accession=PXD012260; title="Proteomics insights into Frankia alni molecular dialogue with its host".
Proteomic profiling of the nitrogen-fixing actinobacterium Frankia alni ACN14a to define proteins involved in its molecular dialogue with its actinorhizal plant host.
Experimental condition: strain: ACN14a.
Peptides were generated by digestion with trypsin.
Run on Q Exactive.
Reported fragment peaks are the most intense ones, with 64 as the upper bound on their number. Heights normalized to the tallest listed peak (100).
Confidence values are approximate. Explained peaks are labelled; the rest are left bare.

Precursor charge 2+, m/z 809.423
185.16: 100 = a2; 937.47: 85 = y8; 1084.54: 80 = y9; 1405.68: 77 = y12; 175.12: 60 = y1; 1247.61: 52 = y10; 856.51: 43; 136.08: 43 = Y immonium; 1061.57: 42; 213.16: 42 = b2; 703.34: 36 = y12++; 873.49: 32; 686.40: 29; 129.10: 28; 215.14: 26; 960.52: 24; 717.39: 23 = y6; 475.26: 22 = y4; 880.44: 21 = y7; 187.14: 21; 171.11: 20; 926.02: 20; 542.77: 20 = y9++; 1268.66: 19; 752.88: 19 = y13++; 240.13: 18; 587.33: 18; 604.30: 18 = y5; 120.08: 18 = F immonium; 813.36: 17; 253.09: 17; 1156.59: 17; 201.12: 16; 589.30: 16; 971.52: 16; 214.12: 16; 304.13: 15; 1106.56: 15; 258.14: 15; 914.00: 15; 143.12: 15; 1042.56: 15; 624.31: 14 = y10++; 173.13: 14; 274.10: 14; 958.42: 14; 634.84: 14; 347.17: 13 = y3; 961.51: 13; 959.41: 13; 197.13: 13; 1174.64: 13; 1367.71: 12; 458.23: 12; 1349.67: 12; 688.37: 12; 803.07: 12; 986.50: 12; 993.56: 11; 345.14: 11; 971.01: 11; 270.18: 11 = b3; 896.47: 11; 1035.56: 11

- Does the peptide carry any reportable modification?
  None.

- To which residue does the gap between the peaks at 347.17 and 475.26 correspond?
  The gap comes to 128.09. The residue that fits is lysine (K), residue mass 128.09.

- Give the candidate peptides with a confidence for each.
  {"IVGTYFGYLEKGDR": 0.90}
Probable co-eluting peptide: VTGDALTSPMQGTIVK/2 at m/z 809.43, with 201.12 = b2, 258.14 = b3, 873.49 = y8, 960.52 = y9, 1061.57 = y10